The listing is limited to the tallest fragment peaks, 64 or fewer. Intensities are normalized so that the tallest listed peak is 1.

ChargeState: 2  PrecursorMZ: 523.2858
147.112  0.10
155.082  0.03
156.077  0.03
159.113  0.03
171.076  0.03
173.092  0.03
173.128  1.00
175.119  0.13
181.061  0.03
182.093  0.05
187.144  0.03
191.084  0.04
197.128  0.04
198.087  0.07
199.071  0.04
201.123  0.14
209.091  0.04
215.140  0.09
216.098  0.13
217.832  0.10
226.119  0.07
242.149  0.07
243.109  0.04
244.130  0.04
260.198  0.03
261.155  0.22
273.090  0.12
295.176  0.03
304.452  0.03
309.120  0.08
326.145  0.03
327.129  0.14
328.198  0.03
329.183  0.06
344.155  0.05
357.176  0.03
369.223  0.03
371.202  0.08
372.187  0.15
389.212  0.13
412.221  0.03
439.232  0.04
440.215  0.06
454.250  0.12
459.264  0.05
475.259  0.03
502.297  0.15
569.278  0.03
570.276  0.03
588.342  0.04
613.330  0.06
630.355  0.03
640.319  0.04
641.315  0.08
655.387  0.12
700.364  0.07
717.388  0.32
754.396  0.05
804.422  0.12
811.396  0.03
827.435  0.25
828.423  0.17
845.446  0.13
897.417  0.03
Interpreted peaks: 147.112 (y1 +K), 261.155 (y2 +N), 389.212 (y3 +Q), 502.297 (y4 +L), 630.355 (y5 +Q), 717.388 (y6 +S), 845.446 (y7 +Q), 201.123 (b2 +SL), 329.183 (b3 +Q), 244.130 (y2-NH3), 371.202 (y3-H2O), 372.187 (y3-NH3), 613.330 (y5-NH3), 700.364 (y6-NH3), 827.435 (y7-H2O), 828.423 (y7-NH3), 173.128 (a2), 198.087 (internal QS-H2O), 216.098 (internal QS), 242.149 (internal LQ), 243.109 (internal QN), 326.145 (internal QSQ-H2O), 344.155 (internal QSQ)
Plausible peptides: {"SLQSQLQNK": "confident, 99%"}
Modified residues: none; Theoretical neutral mass: 1044.5564 Da; Precursor error: +0.6 ppm; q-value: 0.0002; From protein: Golgin subfamily B member 1 (GOLGB1, Q14789); Location: 835-843; Protein's organism: Homo sapiens; Precursor neutral mass: 1044.557 Da

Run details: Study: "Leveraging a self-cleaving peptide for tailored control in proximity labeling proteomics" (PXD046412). Biological source: Homo sapiens. Recorded for this sample: material: cells; extract: streptavidin pull-down of biotinylated proteins. Protein cleavage by trypsin. These spectra were measured on Q Exactive HF. The peak lists were processed by MaxQuant, which moves fragments of known charge to their 1+ m/z.